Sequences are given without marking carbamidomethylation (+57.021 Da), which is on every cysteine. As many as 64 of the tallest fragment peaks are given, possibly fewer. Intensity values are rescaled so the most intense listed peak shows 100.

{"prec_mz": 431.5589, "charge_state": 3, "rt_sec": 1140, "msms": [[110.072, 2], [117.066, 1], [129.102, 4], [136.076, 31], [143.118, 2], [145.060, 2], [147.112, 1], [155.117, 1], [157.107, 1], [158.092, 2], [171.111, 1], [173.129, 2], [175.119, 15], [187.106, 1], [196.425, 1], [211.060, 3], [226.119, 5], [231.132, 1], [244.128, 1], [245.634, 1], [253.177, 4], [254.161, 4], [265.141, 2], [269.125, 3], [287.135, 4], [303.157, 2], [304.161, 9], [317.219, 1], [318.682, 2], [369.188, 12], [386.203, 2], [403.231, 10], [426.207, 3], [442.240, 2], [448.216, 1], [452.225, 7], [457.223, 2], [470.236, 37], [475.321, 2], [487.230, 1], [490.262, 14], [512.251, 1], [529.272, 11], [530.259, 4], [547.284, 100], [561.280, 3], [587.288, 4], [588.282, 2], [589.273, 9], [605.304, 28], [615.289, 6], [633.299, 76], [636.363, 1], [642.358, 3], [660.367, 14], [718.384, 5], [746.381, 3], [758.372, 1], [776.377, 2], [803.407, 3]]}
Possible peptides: {"RPDTYIGSVER": "firm, 99%"}
Modifications: none | Formula: C55H89N17O19 | Mass error: +2.2 ppm | Matched intensity: 87% | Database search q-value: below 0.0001 | Protein: DNA topoisomerase 2 (SMACR_01010, A0A8S8ZW60) | Location: 142-152 | Protein's organism: Sordaria macrospora | Residues the ladder does not order: R1-P2
Matched peaks:
int GS-28: 117.066
imm(Y): 136.076
int IG-28: 143.118
int GS: 145.060
y1-18: 157.107
y1-17: 158.092
int IG: 171.111
y1: 175.119
int SV: 187.106
int GSV-18: 226.119
int GSV: 244.128
y4^2: 245.634
b2: 254.161
y5-18^2: 265.141
y2-17: 287.135
y2: 304.161
b3: 369.188
y3-17: 386.203
y3: 403.231
a4: 442.240
b4-18: 452.225
b4: 470.236
y4: 490.262
y5-18: 529.272
y5-17: 530.259
y5: 547.284
a5: 605.304
b5-18: 615.289
b5: 633.299
y6-18: 642.358
y6: 660.367
a6: 718.384
b6: 746.381
b7: 803.407

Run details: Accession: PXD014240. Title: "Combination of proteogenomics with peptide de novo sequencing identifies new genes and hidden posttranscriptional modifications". The biological material was derived from Sordaria macrospora. Sample details: strain: R19027 (wild type); genotype: wild type; genome: PRJNA391581; material: mycelium; time: 7 days; medium: BMM liquid medium; method: trypsin digestion, pH 8. Proteins were proteolysed with trypsin.